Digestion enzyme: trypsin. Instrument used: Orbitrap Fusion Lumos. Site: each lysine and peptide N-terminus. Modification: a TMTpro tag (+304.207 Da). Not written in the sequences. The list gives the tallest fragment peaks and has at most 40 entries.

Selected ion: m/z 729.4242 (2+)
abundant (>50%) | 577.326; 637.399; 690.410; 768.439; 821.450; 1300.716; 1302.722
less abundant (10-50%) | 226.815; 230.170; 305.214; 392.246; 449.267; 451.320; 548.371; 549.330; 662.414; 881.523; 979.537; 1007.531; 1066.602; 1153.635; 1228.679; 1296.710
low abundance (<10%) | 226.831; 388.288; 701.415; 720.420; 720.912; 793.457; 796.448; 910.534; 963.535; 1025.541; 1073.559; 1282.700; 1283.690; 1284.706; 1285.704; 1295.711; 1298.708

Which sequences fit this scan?
SGQIMWK, 99%

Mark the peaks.
451.320 = y1, 637.399 = y2, 768.439 = y3, 881.523 = y4, 1066.602 = y6, 392.246 = b1, 449.267 = b2, 577.326 = b3, 690.410 = b4, 821.450 = b5, 1007.531 = b6, 549.330 = a3, 662.414 = a4, 793.457 = a5, 979.537 = a6, 720.420 = precursor-H2O 2+, 720.912 = precursor-NH3 2+, 305.214 = intact tag